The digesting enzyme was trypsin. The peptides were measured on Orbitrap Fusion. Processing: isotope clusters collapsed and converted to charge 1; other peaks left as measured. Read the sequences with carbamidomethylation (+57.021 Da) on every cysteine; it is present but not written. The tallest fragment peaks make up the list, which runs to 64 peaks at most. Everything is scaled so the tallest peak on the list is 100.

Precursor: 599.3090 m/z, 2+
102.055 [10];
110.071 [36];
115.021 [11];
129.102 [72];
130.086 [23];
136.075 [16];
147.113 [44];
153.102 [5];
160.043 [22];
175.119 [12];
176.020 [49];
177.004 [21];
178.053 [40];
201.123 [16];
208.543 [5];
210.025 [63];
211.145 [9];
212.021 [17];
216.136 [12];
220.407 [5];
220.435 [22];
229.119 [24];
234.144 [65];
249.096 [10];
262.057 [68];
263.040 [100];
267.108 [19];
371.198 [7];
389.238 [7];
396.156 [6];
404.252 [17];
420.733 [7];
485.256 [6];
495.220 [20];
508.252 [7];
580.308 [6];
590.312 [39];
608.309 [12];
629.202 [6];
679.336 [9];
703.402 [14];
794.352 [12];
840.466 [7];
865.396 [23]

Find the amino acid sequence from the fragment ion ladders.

Precursor at m/z 599.3090 and 2+, hence neutral mass 1196.603 Da.

Series: y; read from: C-terminus; start: water plus a proton (19.018):
y1 147.113: +128.095 = K
y2 234.144: +87.031 = S
y4 404.252: +170.108 = a gap that may be A + V, or G + L/I (this step gives no order)
y? 590.312: +186.060 = a gap that may be W, or A + D, or E + G (this step gives no order)
y? 703.402: +113.090 = L/I
y? 840.466: +137.064 = H
What is left from the last y ion to MH+: 357.14 = a gap, not read here

Take a proton (1.007) as the start and read the b series from the N-terminus:
b2 229.119: +228.112 = a gap that may be D + L/I, or E + V, or M + P (this step gives no order)
b4 495.220: +266.101 = a gap that may be E + H (this step gives no order)
b5 608.309: +113.089 = L/I
b6 679.336: +71.027 = A
b7 794.352: +115.016 = D
b8 865.396: +71.044 = A
Delta mass, final b ion to full peptide (MH+ minus water): 314.20 = a gap, not read here

b 229.119 plus y 840.466 differs from the neutral mass plus two protons by 129.03 = E
b 865.396 plus y 234.144 differs from the neutral mass plus two protons by 99.08 = V

So far the sequence reads [228.112 Da]EHLADAVSK, with masses in place of the unread parts. Leu and Ile weigh the same, so both are written L.

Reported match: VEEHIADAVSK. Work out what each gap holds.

Gap 228.112 -> VE (228.111)
The whole peptide comes to 1196.604 Da, against 1196.603 measured.

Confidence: 99%
Explained peaks: {"immonium E": 102.055, "immonium H": 110.071, "y1-H2O": 129.102, "y1-NH3": 130.086, "y1": 147.113, "a2": 201.123, "y2-H2O": 216.136, "b2": 229.119, "y2": 234.144, "y4": 404.252, "y8++": 420.733, "y9++": 485.256, "b4": 495.220, "a5": 580.308, "y6": 590.312, "b5": 608.309, "b6": 679.336, "y7": 703.402, "b7": 794.352, "y8": 840.466, "b8": 865.396}